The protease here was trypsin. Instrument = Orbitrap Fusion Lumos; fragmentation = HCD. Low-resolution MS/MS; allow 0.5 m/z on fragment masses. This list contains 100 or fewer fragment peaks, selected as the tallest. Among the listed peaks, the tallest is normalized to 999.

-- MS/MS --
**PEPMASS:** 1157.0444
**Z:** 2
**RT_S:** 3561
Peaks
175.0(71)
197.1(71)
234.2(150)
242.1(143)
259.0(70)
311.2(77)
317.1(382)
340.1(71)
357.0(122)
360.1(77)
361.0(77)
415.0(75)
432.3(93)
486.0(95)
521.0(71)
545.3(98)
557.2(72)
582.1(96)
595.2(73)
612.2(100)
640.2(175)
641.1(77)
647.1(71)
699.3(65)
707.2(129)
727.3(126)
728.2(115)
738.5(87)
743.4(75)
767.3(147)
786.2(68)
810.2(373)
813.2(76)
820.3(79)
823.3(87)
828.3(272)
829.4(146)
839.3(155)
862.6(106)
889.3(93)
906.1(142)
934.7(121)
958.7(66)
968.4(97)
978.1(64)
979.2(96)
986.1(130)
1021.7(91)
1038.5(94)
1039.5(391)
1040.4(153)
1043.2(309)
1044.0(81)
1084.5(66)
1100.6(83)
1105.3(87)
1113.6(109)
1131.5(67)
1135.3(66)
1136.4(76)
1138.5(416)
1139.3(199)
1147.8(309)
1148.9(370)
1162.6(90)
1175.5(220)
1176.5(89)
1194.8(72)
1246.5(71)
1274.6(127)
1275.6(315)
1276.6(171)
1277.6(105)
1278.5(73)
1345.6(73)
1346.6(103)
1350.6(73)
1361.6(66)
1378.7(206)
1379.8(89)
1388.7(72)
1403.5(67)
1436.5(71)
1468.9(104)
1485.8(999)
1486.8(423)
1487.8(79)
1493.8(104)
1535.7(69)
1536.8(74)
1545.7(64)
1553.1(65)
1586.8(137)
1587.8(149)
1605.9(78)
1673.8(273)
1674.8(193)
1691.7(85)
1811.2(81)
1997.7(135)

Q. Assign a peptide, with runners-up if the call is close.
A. {"LDNC(+57.02)HSTPLHVAEYMLDAAR": 0.99}

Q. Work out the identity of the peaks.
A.
175.0	y1
317.1	y3
432.3	y4
486.0	b4-NH3
545.3	y5
612.2	a5
640.2	b5
641.1	b5 isotope
699.3	a6
727.3	b6
743.4	y13++
810.2	b7-H2O
828.3	b7
829.4	b7 isotope
839.3	y7
906.1	y16++
968.4	y8
986.1	y17++
1038.5	b9
1039.5	y9
1040.4	y9 isotope
1043.2	y18++
1100.6	y19++
1138.5	y10
1147.8	precursor-H2O++
1148.9	precursor-NH3++
1175.5	b10
1176.5	b10 isotope
1246.5	a11
1274.6	b11
1275.6	y11
1276.6	y11 isotope
1345.6	b12
1388.7	y12
1485.8	y13
1486.8	y13 isotope
1586.8	y14
1587.8	y14 isotope
1673.8	y15
1674.8	y15 isotope